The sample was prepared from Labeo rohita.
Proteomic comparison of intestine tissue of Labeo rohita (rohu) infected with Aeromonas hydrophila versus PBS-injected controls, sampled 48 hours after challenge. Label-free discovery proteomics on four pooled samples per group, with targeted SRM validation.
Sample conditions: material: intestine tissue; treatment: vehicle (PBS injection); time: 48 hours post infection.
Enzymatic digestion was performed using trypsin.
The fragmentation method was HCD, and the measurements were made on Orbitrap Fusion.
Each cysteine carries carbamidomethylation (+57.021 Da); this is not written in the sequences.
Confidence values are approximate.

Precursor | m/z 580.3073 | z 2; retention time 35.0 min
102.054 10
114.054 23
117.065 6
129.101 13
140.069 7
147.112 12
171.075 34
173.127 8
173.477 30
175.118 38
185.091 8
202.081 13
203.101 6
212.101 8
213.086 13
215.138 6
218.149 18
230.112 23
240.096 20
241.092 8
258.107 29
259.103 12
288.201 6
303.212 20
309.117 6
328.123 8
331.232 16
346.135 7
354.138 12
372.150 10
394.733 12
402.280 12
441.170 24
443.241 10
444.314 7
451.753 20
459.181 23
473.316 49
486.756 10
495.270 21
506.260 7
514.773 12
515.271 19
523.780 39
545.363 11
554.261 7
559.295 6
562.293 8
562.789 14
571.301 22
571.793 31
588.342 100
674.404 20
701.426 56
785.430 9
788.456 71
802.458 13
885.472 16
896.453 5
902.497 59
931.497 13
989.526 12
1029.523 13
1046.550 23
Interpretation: (ac)-AGSNSIDAVKR
How sure: almost certain
PTMs: acetylation on the N-terminus; Formula: C47H82N16O18; Monoisotopic mass: 1158.5993 Da; Share of listed intensity explained: 75%; Cleavages seen: 10 of 10; Precursor neutral mass: 1158.600 Da; Order not shown by the fragments: none
Annotation:
ion	m/z
b1	114.054
b2	171.075
y1	175.118
int SN	202.081
a3	230.112
b3-H2O	240.096
int GSN-H2O	241.092
b3	258.107
int GSN	259.103
y2	303.212
int GSNS	346.135
b4-H2O	354.138
b4	372.150
y7(2+)	394.733
y3	402.280
b5-H2O	441.170
y8-NH3(2+)	443.241
y8(2+)	451.753
b5	459.181
y4	473.316
y9-NH3(2+)	486.756
y9(2+)	495.270
y10-H2O(2+)	514.773
y10-NH3(2+)	515.271
y10(2+)	523.780
precursor-H2O(2+)	571.301
precursor-NH3(2+)	571.793
y5	588.342
y6	701.426
y7	788.456
y8-NH3	885.472
y8	902.497
y9	989.526
y10-NH3	1029.523
y10	1046.550